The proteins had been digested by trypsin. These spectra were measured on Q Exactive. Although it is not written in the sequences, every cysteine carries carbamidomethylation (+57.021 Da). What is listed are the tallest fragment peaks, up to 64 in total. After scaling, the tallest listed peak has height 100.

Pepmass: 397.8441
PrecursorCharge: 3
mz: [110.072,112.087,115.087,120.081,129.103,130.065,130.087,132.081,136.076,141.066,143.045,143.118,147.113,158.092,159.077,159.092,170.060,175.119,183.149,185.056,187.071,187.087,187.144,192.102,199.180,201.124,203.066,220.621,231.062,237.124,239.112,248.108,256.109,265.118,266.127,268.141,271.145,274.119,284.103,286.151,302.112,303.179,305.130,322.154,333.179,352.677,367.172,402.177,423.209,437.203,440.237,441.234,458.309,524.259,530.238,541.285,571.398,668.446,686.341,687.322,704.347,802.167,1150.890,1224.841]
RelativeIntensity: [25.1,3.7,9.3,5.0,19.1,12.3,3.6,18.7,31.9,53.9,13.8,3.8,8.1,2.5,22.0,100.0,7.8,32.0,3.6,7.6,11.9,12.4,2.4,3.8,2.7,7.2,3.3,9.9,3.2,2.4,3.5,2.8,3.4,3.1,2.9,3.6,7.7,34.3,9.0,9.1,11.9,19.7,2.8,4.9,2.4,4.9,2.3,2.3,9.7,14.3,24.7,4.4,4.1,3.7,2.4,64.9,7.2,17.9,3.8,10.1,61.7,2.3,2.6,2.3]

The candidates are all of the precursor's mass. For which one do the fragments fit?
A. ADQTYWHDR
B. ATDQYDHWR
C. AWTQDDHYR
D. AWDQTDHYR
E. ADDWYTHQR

Selected: E, ADDWYTHQR.

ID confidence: very strong
Peak identities: 175.119 -> y1 | 303.179 -> y2 | 440.237 -> y3 | 220.621 -> y3²⁺ | 541.285 -> y4 | 271.145 -> y4²⁺ | 704.347 -> y5 | 352.677 -> y5²⁺ | 187.071 -> b2 | 158.092 -> y1-NH3 | 286.151 -> y2-NH3 | 423.209 -> y3-NH3 | 524.259 -> y4-NH3 | 686.341 -> y5-H2O | 687.322 -> y5-NH3 | 437.203 -> y6-NH3²⁺ | 159.077 -> a2 | 203.066 -> internal DD-CO | 231.062 -> internal DD | 237.124 -> internal YT-CO | 239.112 -> internal TH | 265.118 -> internal YT | 266.127 -> internal HQ | 274.119 -> internal DW-CO | 302.112 -> internal DW | 367.172 -> internal THQ | 402.177 -> internal YTH | 530.238 -> internal YTHQ | 110.072 -> imm. H | 112.087 -> imm. R-NH3 | 136.076 -> imm. Y | 159.092 -> imm. W